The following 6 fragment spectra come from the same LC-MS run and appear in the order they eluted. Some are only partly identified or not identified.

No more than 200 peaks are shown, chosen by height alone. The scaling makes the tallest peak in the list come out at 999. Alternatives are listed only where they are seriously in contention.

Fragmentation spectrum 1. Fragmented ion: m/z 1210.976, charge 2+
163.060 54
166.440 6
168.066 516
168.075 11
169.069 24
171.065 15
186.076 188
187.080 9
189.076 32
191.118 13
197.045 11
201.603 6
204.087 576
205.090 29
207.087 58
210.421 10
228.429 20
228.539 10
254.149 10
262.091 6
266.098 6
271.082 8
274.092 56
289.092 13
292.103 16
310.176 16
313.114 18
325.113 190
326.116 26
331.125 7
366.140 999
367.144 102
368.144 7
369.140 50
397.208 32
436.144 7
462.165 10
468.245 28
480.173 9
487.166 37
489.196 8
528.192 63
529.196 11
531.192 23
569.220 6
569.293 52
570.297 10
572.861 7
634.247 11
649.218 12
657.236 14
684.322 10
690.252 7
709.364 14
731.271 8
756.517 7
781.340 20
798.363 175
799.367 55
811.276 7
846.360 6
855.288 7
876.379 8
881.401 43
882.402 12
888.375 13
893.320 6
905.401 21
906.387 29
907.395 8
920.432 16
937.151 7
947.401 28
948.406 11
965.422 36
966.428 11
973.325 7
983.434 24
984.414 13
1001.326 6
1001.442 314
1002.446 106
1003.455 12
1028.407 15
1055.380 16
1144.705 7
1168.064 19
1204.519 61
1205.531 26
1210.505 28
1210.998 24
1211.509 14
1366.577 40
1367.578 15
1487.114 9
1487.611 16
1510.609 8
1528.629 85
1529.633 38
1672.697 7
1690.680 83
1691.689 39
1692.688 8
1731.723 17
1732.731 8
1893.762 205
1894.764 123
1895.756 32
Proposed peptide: NDTASYK with an N-glycan of about 1623 Da, composition not settled
ID confidence: highly likely
Other candidates: nothing close
Neutral mass: 2419.937 Da
Labelled peaks: ox HexNAc-2H2O = 168.066, ox HexNAc-2H2O isotope = 169.069, ox HexNAc-H2O = 186.076, ox HexNAc-H2O isotope = 187.080, ox HexNAc = 204.087, ox HexNAc isotope = 205.090, y2 = 310.176, b3-H2O = 313.114, ox HexHexNAc = 366.140, ox HexHexNAc isotope = 367.144, ox HexHexNAc 2nd isotope = 368.144, y3 = 397.208, y4 = 468.245, ox Hex2HexNAc = 528.192, ox Hex2HexNAc isotope = 529.196, y5 = 569.293, y5 isotope = 570.297, b6-H2O = 634.247, y6 = 684.322, Y0 = 798.363, Y0 isotope = 799.367, Y1 = 1001.442, Y1 isotope = 1002.446, Y1 2nd isotope = 1003.455, Y2 = 1204.519, Y2 isotope = 1205.531, Y3 = 1366.577, Y3 isotope = 1367.578, Y4 = 1528.629, Y4 isotope = 1529.633, Y5 = 1690.680, Y5 isotope = 1691.689, Y5 2nd isotope = 1692.688

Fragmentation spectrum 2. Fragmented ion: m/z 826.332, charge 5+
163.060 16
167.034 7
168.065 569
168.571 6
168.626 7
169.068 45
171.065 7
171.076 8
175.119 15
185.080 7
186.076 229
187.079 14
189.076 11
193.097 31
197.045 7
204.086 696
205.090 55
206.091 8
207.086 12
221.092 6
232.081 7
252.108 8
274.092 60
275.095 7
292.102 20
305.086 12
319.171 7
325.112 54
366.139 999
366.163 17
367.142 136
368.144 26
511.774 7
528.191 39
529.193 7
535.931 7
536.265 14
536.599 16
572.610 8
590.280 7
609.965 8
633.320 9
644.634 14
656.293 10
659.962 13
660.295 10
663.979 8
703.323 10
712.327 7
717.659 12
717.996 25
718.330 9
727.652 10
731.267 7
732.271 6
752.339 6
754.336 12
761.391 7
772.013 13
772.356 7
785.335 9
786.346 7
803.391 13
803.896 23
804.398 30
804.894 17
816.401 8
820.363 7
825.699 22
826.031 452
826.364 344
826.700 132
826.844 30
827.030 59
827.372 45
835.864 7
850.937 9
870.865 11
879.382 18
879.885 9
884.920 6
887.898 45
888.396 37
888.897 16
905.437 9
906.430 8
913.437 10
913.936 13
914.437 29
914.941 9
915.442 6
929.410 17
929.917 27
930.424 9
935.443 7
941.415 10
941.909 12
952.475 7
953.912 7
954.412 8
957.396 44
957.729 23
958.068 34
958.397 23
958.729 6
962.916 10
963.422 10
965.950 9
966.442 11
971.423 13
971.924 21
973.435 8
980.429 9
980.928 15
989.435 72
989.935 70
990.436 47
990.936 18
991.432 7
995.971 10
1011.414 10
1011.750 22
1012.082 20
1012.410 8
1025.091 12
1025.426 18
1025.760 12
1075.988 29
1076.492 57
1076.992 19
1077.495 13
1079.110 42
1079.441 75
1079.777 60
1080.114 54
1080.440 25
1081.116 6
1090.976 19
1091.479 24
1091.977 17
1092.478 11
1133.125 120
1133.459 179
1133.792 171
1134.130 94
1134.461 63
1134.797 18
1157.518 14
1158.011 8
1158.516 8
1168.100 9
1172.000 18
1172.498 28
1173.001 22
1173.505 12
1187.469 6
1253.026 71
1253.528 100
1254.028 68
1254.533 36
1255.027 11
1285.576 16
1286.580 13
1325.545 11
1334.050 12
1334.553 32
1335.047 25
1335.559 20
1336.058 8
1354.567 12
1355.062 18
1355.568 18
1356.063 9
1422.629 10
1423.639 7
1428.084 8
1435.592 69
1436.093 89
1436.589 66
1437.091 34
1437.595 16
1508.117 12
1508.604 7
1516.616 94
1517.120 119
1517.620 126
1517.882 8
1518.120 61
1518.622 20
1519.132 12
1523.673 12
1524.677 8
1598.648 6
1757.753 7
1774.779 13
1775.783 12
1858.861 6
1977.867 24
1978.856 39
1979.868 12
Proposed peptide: NHTHGAC(+57.02)LVEC(+57.02)PSHR with an N-glycan of about 2353 Da, composition not settled
ID confidence: highly likely
Other candidates: nothing close
Neutral mass: 4126.624 Da
Labelled peaks: ox HexNAc-2H2O = 168.065, ox HexNAc-2H2O isotope = 169.068, y1 = 175.119, ox HexNAc-H2O = 186.076, ox HexNAc-H2O isotope = 187.079, ox HexNAc = 204.086, ox HexNAc isotope = 205.090, ox HexNAc 2nd isotope = 206.091, ox HexHexNAc = 366.139, ox HexHexNAc isotope = 367.142, ox HexHexNAc 2nd isotope = 368.144, ox Hex2HexNAc = 528.191, ox Hex2HexNAc isotope = 529.193, y5 = 656.293, Y1^3 = 659.962, Y1^3 isotope = 660.295, Y2^3 = 727.652, Y0^2 = 887.898, Y0^2 isotope = 888.396, Y0^2 2nd isotope = 888.897, Y1^2 = 989.435, Y1^2 isotope = 989.935, Y1^2 2nd isotope = 990.436, Y1^2 3rd isotope = 990.936, Y2^2 = 1090.976, Y2^2 isotope = 1091.479, Y2^2 2nd isotope = 1091.977, Y2^2 3rd isotope = 1092.478, y9 = 1157.518, y9 isotope = 1158.516, Y3^2 = 1172.000, Y3^2 isotope = 1172.498, Y3^2 2nd isotope = 1173.001, Y3^2 3rd isotope = 1173.505, Y4^2 = 1253.026, Y4^2 isotope = 1253.528, Y4^2 2nd isotope = 1254.028, Y4^2 3rd isotope = 1254.533, y11 = 1285.576, y11 isotope = 1286.580, Y5^2 = 1334.050, Y5^2 isotope = 1334.553, Y5^2 2nd isotope = 1335.047, Y5^2 3rd isotope = 1335.559, y12 = 1422.629, y12 isotope = 1423.639, y13 = 1523.673, y13 isotope = 1524.677, Y0 = 1774.779, Y0 isotope = 1775.783, Y1 = 1977.867, Y1 isotope = 1978.856, Y1 2nd isotope = 1979.868

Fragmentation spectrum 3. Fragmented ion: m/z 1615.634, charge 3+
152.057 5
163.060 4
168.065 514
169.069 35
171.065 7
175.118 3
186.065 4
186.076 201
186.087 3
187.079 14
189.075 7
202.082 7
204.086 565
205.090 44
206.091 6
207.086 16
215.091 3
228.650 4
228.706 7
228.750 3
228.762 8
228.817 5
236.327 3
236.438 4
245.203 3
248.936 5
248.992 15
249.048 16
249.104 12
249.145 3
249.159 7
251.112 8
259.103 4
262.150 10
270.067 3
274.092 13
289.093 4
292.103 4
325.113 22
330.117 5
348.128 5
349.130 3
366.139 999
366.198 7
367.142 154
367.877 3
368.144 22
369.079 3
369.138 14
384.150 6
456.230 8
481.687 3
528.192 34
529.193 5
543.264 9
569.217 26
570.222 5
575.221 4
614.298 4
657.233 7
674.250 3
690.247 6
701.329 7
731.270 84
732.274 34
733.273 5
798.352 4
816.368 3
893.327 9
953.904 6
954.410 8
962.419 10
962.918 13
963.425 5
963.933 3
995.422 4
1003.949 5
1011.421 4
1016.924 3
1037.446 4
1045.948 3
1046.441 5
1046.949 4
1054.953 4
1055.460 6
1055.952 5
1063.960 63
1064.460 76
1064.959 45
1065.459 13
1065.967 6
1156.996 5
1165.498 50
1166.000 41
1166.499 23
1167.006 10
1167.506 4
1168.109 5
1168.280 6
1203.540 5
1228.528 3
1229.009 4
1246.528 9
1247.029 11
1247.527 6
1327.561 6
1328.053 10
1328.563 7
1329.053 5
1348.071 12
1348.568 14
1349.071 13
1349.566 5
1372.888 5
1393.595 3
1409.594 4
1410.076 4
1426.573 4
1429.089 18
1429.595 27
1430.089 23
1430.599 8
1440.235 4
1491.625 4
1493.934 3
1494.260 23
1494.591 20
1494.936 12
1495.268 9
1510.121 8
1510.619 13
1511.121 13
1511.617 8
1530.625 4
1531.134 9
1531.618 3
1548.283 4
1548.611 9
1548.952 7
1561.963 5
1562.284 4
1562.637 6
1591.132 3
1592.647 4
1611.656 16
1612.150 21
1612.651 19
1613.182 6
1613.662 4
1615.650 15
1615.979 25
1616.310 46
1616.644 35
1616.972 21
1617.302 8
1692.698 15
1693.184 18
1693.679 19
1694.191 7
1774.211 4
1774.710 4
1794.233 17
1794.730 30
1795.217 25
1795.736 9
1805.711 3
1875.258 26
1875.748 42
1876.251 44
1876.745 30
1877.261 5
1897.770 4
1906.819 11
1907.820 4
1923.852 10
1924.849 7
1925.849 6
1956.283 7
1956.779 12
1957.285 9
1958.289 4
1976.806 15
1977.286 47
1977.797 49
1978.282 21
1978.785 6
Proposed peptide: none found
Neutral mass: 4843.880 Da

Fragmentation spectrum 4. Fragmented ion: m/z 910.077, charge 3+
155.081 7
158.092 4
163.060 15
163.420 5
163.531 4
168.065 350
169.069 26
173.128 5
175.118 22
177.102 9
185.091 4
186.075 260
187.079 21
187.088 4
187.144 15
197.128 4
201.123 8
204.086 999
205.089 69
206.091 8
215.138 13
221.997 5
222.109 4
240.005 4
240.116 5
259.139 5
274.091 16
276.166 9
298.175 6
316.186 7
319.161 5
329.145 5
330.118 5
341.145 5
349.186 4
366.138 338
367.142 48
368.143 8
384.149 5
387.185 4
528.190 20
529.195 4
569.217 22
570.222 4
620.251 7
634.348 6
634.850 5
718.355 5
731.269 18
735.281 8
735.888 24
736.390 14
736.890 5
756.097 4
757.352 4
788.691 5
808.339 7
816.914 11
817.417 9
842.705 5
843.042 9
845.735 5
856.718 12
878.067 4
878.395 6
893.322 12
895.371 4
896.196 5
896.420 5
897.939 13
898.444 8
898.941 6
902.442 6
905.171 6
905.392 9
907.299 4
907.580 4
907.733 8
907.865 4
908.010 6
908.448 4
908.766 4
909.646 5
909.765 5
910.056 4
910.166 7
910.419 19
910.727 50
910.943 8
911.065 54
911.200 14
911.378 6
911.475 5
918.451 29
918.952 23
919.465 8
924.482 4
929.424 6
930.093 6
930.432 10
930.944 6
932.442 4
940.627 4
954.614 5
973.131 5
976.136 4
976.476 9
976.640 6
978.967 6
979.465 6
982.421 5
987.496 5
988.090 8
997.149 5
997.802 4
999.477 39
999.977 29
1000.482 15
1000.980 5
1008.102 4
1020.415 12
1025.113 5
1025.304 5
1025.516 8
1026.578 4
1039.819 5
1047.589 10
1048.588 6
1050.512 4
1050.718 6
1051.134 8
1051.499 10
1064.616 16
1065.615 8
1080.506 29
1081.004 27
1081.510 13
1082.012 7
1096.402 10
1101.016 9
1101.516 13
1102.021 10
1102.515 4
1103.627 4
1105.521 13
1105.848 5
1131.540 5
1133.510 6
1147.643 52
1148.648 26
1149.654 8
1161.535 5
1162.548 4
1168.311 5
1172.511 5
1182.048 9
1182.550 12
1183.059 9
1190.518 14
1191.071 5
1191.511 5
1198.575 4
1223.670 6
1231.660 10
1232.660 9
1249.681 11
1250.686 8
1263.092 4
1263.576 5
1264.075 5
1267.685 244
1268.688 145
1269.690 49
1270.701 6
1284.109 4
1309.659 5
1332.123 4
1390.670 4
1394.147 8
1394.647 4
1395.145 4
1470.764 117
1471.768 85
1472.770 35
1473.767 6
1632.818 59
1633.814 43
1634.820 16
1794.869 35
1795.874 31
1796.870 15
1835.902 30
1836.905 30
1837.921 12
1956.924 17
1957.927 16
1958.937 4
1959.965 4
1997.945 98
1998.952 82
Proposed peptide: TLTLFN(+1663.61)VTR
ID confidence: highly likely
Other candidates: nothing close
Bond coverage: 2 of 8; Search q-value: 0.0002; Neutral mass: 2727.209 Da
Labelled peaks: ox HexNAc-2H2O = 168.065, ox HexNAc-2H2O isotope = 169.069, int VT-CO = 173.128, y1 = 175.118, ox HexNAc-H2O = 186.075, ox HexNAc-H2O isotope = 187.079, a2 = 187.144, int VT = 201.123, ox HexNAc = 204.086, ox HexNAc isotope = 205.089, ox HexNAc 2nd isotope = 206.091, b2 = 215.138, ox HexHexNAc = 366.138, ox HexHexNAc isotope = 367.142, ox HexHexNAc 2nd isotope = 368.143, ox Hex2HexNAc = 528.190, ox Hex2HexNAc isotope = 529.195, Y2^2 = 735.888, Y2^2 isotope = 736.390, Y2^2 2nd isotope = 736.890, Y3^2 = 816.914, Y3^2 isotope = 817.417, Y4^2 = 897.939, Y4^2 isotope = 898.444, Y4^2 2nd isotope = 898.941, Y0 = 1064.616, Y0 isotope = 1065.615, Y1 = 1267.685, Y1 isotope = 1268.688, Y1 2nd isotope = 1269.690, Y1 3rd isotope = 1270.701, Y2 = 1470.764, Y2 isotope = 1471.768, Y2 2nd isotope = 1472.770, Y2 3rd isotope = 1473.767, Y3 = 1632.818, Y3 isotope = 1633.814, Y3 2nd isotope = 1634.820, Y4 = 1794.869, Y4 isotope = 1795.874, Y4 2nd isotope = 1796.870, Y5 = 1956.924, Y5 isotope = 1957.927, Y5 2nd isotope = 1958.937

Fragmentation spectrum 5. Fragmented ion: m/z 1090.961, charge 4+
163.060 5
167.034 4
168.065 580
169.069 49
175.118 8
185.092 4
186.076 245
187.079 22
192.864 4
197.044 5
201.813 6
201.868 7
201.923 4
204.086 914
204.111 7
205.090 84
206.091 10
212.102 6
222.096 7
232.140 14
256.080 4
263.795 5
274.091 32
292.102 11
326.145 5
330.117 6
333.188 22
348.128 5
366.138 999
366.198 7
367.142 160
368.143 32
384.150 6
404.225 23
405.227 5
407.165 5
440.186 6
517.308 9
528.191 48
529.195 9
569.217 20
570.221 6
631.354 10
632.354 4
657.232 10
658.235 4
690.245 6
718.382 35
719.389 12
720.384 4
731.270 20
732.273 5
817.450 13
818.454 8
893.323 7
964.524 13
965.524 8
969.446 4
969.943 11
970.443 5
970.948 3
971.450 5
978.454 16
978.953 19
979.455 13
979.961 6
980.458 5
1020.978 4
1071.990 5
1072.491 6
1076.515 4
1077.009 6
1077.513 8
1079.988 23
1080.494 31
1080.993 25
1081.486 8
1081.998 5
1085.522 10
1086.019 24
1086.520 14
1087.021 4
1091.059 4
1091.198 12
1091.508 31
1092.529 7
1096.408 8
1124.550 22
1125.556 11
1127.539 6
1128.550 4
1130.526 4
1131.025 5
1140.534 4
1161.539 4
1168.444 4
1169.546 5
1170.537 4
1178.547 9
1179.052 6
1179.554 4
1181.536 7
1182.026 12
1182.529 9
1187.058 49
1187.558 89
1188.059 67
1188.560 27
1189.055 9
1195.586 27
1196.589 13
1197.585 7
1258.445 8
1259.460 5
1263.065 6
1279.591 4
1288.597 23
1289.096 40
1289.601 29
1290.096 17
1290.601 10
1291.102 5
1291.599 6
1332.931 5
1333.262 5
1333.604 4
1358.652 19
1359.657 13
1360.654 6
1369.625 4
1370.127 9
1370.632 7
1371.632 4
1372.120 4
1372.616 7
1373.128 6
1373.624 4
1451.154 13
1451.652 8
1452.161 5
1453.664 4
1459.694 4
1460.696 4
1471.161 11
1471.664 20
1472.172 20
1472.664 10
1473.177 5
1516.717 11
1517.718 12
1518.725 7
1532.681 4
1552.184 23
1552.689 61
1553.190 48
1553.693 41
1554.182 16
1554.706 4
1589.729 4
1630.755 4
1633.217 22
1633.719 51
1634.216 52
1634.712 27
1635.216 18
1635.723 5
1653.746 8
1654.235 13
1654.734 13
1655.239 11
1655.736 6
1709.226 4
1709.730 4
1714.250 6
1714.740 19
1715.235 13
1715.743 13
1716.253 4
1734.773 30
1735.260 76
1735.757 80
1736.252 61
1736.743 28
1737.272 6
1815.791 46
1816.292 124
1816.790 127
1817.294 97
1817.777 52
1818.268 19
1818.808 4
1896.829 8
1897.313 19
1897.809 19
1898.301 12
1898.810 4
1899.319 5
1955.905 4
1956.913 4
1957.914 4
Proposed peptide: ITPNNNGTYAC(+57.02)FVSNLATGR plus an N-glycan near 2191 Da; its composition is open
ID confidence: highly likely
Other candidates: nothing close
Neutral mass: 4359.815 Da
Labelled peaks: ox HexNAc-2H2O = 168.065, ox HexNAc-2H2O isotope = 169.069, ox HexNAc-H2O = 186.076, ox HexNAc-H2O isotope = 187.079, ox HexNAc = 204.086, ox HexNAc isotope = 205.090, ox HexNAc 2nd isotope = 206.091, int PN = 212.102, y2 = 232.140, int PNN = 326.145, y3 = 333.188, ox HexHexNAc = 366.138, ox HexHexNAc isotope = 367.142, ox HexHexNAc 2nd isotope = 368.143, y4 = 404.225, y4 isotope = 405.227, int PNNN = 440.186, ox Hex2HexNAc = 528.191, ox Hex2HexNAc isotope = 529.195, y6 = 631.354, y6 isotope = 632.354, y7 = 718.382, y7 isotope = 719.389, y8 = 817.450, y8 isotope = 818.454, y9 = 964.524, y9 isotope = 965.524, y18-NH3^2 = 969.943, y18-NH3^2 isotope = 970.443, y18-NH3^2 2nd isotope = 970.948, y18-NH3^2 3rd isotope = 971.450, y18^2 = 978.454, y18^2 isotope = 978.953, y18^2 2nd isotope = 979.455, y18^2 3rd isotope = 979.961, Y0^2 = 1085.522, Y0^2 isotope = 1086.019, Y0^2 2nd isotope = 1086.520, Y0^2 3rd isotope = 1087.021, y10 = 1124.550, y10 isotope = 1125.556, Y1^2 = 1187.058, Y1^2 isotope = 1187.558, Y1^2 2nd isotope = 1188.059, Y1^2 3rd isotope = 1188.560, y11 = 1195.586, y11 isotope = 1196.589, y11 2nd isotope = 1197.585, Y2^2 = 1288.597, Y2^2 isotope = 1289.096, Y2^2 2nd isotope = 1289.601, Y2^2 3rd isotope = 1290.096, y12 = 1358.652, y12 isotope = 1359.657, y12 2nd isotope = 1360.654, y14 = 1516.717, y14 isotope = 1517.718, y14 2nd isotope = 1518.725

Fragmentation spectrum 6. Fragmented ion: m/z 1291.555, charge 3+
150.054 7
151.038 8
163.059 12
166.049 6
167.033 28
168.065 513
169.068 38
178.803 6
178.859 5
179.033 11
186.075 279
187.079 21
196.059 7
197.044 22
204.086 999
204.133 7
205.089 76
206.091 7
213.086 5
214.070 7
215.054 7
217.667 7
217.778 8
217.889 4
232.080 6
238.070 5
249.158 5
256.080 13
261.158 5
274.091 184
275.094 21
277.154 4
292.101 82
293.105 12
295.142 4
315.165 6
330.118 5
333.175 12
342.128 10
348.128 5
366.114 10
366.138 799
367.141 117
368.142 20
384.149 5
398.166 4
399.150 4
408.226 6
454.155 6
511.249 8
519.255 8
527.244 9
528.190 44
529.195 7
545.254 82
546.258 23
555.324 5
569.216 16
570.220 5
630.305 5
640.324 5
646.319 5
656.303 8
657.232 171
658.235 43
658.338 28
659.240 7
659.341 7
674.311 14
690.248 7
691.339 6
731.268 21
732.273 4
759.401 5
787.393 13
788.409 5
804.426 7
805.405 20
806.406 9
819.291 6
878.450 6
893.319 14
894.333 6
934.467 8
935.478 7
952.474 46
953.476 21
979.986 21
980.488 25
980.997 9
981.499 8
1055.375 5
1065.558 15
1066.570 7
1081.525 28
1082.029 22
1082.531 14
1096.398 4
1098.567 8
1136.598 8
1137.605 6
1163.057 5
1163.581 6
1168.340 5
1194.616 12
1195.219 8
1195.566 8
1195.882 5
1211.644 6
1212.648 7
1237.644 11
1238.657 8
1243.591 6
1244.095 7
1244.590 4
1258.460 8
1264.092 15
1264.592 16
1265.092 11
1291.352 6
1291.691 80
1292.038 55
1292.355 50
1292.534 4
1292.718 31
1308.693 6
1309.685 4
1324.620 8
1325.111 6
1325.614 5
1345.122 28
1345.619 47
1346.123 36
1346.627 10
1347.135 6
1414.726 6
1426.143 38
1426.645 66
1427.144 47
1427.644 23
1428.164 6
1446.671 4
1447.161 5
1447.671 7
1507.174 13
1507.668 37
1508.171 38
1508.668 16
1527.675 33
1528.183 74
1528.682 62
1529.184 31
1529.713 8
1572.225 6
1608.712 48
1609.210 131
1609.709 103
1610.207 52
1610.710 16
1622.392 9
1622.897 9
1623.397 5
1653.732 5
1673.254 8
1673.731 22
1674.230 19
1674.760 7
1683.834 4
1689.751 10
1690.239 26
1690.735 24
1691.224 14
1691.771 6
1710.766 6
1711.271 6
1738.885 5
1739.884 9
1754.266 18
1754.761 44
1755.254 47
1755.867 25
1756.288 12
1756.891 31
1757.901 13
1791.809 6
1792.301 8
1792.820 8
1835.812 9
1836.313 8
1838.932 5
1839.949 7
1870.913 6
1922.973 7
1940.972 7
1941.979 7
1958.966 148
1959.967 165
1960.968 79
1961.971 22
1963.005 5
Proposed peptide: none found
Neutral mass: 3871.643 Da

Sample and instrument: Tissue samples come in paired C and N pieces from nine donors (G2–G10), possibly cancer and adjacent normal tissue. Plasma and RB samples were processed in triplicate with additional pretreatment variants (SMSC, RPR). Protein digestion was performed with trypsin. Dissociation method: HCD.